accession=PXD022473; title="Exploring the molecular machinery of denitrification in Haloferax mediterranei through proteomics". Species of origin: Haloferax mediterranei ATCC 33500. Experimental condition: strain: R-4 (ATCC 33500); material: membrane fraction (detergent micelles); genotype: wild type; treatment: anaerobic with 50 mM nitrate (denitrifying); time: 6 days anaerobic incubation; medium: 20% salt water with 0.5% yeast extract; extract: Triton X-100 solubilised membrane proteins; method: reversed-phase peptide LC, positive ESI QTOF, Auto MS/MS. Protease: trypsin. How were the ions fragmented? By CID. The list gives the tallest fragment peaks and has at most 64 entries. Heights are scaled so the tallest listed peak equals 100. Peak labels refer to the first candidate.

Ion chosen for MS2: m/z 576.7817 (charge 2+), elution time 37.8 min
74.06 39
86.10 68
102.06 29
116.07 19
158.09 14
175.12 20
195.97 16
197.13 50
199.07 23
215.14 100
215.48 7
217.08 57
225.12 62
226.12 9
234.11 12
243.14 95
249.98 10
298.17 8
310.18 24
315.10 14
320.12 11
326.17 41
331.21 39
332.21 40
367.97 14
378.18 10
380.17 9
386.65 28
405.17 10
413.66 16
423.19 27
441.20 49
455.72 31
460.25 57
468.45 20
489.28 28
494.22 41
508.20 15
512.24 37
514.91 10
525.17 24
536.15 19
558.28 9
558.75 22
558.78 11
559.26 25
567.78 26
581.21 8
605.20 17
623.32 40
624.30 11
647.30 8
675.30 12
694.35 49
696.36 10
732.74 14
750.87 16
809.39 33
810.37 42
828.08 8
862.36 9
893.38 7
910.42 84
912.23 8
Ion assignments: y1 +R at 175.12 | y3 +GV at 331.21 | y4 +E at 460.25 | y5 +Y at 623.32 | y6 +A at 694.35 | y7 +D at 809.39 | y8 +T at 910.42 | y8++ at 455.72 | b2 +EL at 243.14 | y1-NH3 at 158.09 | y8-NH3 at 893.38 | b2-H2O at 225.12 | b3-H2O at 326.17 | b4-H2O at 441.20 | b5-H2O at 512.24 | b6-H2O at 675.30 | a1 at 102.06 | a2 at 215.14 | precursor-H2O++ at 567.78 | internal-TD-H2O at 199.07 | internal-TD at 217.08 | immonium L/I at 86.10
Rank 1: ELTDAYEGVR (0.99)
Modified residues: none
Formula: C49H77N13O19
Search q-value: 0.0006
Order not fixed by the main ion series: E1-L2, G8-V9